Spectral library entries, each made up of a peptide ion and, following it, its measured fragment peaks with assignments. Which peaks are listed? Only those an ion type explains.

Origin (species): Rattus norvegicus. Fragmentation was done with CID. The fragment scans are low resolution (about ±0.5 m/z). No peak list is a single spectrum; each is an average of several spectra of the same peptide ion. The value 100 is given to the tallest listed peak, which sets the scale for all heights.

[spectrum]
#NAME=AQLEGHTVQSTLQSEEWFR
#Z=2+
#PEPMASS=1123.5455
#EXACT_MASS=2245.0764
608.10 19 "a6"
619.10 24 "b6-NH3 or y4-H2O"
636.00 30 "b6"
719.20 20 "b7-H2O"
737.20 38 "b7"
766.10 20 "y5"
818.10 44 "b8-H2O"
836.20 39 "b8"
853.10 56 "y6"
874.30 23 "y14^2"
902.90 26 "y15^2"
964.20 55 "b9"
965.30 26 "b9 iso1"
981.20 38 "y7"
1024.20 35 "y17^2"
1033.30 15 "b10-H2O"
1034.20 23 "b10-NH3"
1051.40 28 "b10"
1094.40 40 "y8"
1134.30 23 "b11-H2O"
1135.50 9 "b11-H2O iso1"
1152.40 16 "b11"
1195.20 41 "y9"
1196.20 31 "y9 iso1"
1247.40 34 "b12-H2O"
1248.30 15 "b12-H2O iso1"
1264.30 16 "y10-H2O"
1265.50 38 "b12"
1282.20 91 "y10"
1375.40 17 "b13-H2O"
1393.30 72 "b13"
1394.30 59 "b13 iso1"
1410.40 100 "y11"
1411.40 69 "y11 iso1"
1462.60 12 "b14-H2O"
1509.40 72 "y12"
1510.40 51 "y12 iso1"
1609.30 37 "b15"
1610.40 62 "y13"
1611.40 40 "y13 iso1"
1787.70 7 "y15-NH3"
1915.70 9 "y16-H2O"
Confidence in the match: firm, 99%